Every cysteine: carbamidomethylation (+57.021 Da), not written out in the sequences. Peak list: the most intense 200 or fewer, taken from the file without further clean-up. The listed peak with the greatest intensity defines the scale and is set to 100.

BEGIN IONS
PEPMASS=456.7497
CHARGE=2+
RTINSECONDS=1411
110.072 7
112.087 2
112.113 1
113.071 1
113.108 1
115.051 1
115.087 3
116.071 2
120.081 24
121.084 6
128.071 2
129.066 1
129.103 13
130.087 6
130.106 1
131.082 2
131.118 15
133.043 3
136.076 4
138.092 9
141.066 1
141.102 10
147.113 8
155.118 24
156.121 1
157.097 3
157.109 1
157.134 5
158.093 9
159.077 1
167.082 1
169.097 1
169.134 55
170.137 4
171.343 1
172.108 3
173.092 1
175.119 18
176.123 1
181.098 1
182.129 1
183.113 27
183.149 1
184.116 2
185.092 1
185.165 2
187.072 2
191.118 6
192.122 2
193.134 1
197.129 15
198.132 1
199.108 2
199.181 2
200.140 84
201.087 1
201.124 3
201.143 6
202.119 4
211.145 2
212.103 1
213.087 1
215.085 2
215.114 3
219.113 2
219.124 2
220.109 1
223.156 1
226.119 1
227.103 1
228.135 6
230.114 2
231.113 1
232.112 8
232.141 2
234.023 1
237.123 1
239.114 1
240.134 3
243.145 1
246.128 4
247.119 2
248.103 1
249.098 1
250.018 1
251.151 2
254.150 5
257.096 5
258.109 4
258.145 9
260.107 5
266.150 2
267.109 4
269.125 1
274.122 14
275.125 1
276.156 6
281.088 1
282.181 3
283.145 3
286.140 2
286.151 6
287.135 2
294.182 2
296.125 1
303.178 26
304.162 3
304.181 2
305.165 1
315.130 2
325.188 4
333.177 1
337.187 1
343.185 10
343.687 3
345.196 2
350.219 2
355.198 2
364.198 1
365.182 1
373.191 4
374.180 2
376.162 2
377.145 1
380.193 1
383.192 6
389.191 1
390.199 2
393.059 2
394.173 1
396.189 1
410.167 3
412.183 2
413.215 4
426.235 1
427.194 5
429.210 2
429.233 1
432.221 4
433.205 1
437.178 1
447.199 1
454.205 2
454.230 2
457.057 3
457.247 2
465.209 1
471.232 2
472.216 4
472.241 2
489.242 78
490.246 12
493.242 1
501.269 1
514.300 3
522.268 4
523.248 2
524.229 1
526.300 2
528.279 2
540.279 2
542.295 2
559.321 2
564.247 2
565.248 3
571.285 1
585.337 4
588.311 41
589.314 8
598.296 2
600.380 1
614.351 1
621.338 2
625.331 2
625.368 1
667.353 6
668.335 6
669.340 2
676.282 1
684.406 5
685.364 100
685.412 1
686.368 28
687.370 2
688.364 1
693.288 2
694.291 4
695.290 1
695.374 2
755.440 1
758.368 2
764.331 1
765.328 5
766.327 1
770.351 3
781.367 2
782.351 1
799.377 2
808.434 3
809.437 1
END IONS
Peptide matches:
1. NLPVGEAGR 0.99
Elemental formula: C38H65N13O13 | Theoretical neutral mass: 911.4825 Da | Protein match: Catalase (Cat, P24270) | Organism: Mus musculus | Order not fixed by the main ion series: N1-L2
Annotated peaks: 112.087 -> imm(R-NH3); 129.066 -> internal-AG; 129.103 -> internal-VG-CO; 130.106 -> internal-VG-CO M+1; 157.097 -> internal-VG; 157.109 -> y1-H2O; 158.093 -> y1-NH3; 159.077 -> internal-GE-CO; 169.134 -> internal-PV-CO; 170.137 -> internal-PV-CO M+1; 173.092 -> internal-EA-CO; 175.119 -> y1; 176.123 -> y1 M+1; 183.149 -> internal-LP-CO; 187.072 -> internal-GE; 197.129 -> internal-PV; 198.132 -> internal-PV M+1; 200.140 -> a2; 201.087 -> internal-EA; 201.143 -> a2 M+1; 211.145 -> internal-LP; 215.114 -> y2-NH3; 228.135 -> b2; 232.141 -> y2; 254.150 -> internal-PVG; 258.109 -> internal-GEA; 286.140 -> internal-VGE; 286.151 -> y3-NH3; 303.178 -> y3; 304.181 -> y3 M+1; 315.130 -> internal-GEAG; 325.188 -> b3; 343.185 -> y7(2+); 343.687 -> y7(2+) M+1; 383.192 -> internal-PVGE; 432.221 -> y4; 454.230 -> internal-PVGEA; 471.232 -> y5-H2O; 472.216 -> y5-NH3; 489.242 -> y5; 490.246 -> y5 M+1; 571.285 -> y6-NH3; 588.311 -> y6; 589.314 -> y6 M+1; 667.353 -> y7-H2O; 668.335 -> y7-NH3; 669.340 -> y7-NH3 M+1; 685.364 -> y7; 686.368 -> y7 M+1; 687.370 -> y7 M+2
Probable co-eluting peptide: FAEMEER, charge 2, m/z 456.20; its peaks: 219.113 -> b2; 304.162 -> y2; 433.205 -> y3; 564.247 -> y4; 693.288 -> y5; 764.331 -> y6

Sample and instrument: The biological material was derived from Mus musculus. Proteomic comparison of isolated lung alveolar type 2 cells from postnatal day 21 mice. Mice carry the surfactant protein C I73T knock-in mutation, with or without AT2-specific Emc3 deletion, and are compared with controls. The aim is to see how Emc3 loss changes the proteome altered by the mutation. Proteins were digested with trypsin. Instrument: Q Exactive HF; fragmentation: HCD.